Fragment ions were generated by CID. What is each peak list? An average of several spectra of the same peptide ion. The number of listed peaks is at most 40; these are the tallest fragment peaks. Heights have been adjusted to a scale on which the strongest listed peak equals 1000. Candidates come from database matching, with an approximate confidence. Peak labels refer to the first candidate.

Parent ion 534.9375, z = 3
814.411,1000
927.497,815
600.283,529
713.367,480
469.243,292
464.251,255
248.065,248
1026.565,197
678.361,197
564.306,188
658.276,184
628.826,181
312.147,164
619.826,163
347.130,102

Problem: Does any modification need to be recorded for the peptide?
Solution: Modified: yes (carbamidomethylation on C2).

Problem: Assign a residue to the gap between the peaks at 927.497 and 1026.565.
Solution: The interval measures 99.068 and matches valine (V), residue mass 99.068.

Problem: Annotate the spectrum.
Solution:
| m/z | ion |
|---|---|
| 469.243 | y5 |
| 600.283 | y6 |
| 713.367 | y7 |
| 814.411 | y8 |
| 927.497 | y9 |
| 464.251 | y9^2 |
| 1026.565 | y10 |
| 564.306 | y11^2 |
| 628.826 | y12^2 |
| 678.361 | y13^2 |
| 248.065 | b2 |
| 347.130 | b3 |
| 619.826 | y12-18^2 |
| 658.276 | b6-18 |

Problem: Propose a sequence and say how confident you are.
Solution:
#1 SC(cam)VETVLTLMHAGGK, probability 0.99

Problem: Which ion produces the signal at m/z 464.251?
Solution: You are looking at y9^2 at m/z 464.251, which corresponds to the last 9 residues (LTLMHAGGK), charge 2+.

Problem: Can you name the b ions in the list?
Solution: b2 and b3.

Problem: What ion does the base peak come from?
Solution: Ion: y8. m/z: 814.411. Corresponds to the last 8 residues (TLMHAGGK), charge 1+.

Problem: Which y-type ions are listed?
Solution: y5, y6, y7, y8, y9, y10, y11, y12 and y13.